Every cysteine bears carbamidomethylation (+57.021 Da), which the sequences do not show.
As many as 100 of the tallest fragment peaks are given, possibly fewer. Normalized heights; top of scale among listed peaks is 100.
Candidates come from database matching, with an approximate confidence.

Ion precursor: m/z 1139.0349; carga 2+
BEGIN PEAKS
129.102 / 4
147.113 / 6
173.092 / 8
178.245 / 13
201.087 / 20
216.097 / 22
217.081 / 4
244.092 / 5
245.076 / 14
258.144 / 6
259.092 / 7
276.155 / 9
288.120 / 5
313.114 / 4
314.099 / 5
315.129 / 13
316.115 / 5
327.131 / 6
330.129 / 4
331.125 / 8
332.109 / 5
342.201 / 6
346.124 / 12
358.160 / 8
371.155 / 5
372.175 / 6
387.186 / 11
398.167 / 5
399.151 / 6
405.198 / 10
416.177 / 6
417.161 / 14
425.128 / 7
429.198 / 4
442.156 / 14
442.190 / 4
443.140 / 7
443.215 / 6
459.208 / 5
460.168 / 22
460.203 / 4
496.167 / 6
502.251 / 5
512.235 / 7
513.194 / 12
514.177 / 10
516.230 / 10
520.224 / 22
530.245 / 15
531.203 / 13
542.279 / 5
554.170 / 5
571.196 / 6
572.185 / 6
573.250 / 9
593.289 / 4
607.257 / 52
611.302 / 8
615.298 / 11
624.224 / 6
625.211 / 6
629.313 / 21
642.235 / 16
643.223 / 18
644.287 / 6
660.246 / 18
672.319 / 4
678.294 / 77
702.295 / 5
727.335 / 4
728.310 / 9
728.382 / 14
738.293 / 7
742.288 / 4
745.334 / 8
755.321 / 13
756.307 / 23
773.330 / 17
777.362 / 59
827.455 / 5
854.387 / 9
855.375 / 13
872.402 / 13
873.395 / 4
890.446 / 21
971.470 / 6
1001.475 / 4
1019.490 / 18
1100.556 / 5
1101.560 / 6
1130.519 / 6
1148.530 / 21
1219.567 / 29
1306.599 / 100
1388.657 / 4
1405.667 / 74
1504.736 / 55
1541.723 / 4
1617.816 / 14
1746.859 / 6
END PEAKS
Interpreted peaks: y1 147.113 | y2 276.155 | y3 405.198 | y4 520.224 | y5 607.257 | y6 678.294 | y7 777.362 | y8 890.446 | y9 1019.490 | y10 1148.530 | y11 1219.567 | y12 1306.599 | y13 1405.667 | y14 1504.736 | y15 1617.816 | y16 1746.859 | b2 201.087 | b3 315.129 | b4 416.177 | b5 531.203 | b6 660.246 | b7 773.330 | b8 872.402 | b9 971.470 | y1-H2O 129.102 | y2-H2O 258.144 | y3-H2O 387.186 | y9-H2O 1001.475 | b4-H2O 398.167 | b4-NH3 399.151 | b5-H2O 513.194 | b5-NH3 514.177 | b6-H2O 642.235 | b6-NH3 643.223 | b7-H2O 755.321 | b7-NH3 756.307 | b8-H2O 854.387 | b8-NH3 855.375 | a2 173.092 | a7 745.334 | p-NH3^2 1130.519 | int NT 216.097 | int TD 217.081 | int EN 244.092 | int DE 245.076 | int EE 259.092 | int SAE 288.120 | int NTD-H2O 313.114 | int SDE-H2O 314.099 | int AEE 330.129 | int NTD 331.125 | int SDE 332.109 | int EIV 342.201 | int TDE 346.124 | int DEI 358.160 | int EEI 372.175 | int SAEE 417.161 | int AEEI 443.215 | int TDEI 459.208 | int ENTD 460.168
Ranked matches:
1. AENTDEIVVSAEEIVASDEEK, 99%
Precursor mass error: +0.4 ppm | Bond coverage: 19 of 20

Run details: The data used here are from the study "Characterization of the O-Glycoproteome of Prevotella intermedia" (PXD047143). Species sampled: Prevotella intermedia ATCC 25611 = DSM 20706. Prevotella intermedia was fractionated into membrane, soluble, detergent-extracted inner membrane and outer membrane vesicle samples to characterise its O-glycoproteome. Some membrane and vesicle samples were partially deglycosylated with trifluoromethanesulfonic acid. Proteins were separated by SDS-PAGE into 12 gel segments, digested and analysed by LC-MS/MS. Experimental condition: strain: ATCC 25611. Digested with trypsin. Instrument of acquisition: Orbitrap Fusion Lumos.